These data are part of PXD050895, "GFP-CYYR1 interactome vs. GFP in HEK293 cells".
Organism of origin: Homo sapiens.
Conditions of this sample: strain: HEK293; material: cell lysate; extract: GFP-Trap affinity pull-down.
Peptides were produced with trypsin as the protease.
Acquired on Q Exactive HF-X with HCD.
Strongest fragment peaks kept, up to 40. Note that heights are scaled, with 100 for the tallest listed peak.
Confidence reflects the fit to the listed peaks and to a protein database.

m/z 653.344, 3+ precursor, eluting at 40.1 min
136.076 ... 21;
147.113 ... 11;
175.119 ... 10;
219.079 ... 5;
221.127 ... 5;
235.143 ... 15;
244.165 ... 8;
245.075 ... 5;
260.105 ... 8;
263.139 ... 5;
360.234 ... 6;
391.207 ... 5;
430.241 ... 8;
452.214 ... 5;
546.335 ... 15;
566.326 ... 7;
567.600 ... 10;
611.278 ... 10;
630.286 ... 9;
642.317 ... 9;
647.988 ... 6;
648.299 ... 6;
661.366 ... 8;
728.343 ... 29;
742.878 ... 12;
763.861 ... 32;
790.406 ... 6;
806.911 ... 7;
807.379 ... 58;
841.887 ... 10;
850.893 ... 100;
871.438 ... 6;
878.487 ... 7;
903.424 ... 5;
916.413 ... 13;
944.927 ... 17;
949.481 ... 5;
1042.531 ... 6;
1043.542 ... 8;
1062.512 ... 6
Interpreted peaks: 147.113 y1 | 566.326 b5-NH3 | 742.878 b12++ | 806.911 b13++
What it could be: {"RIAELREELQMDQQAK": 0.60}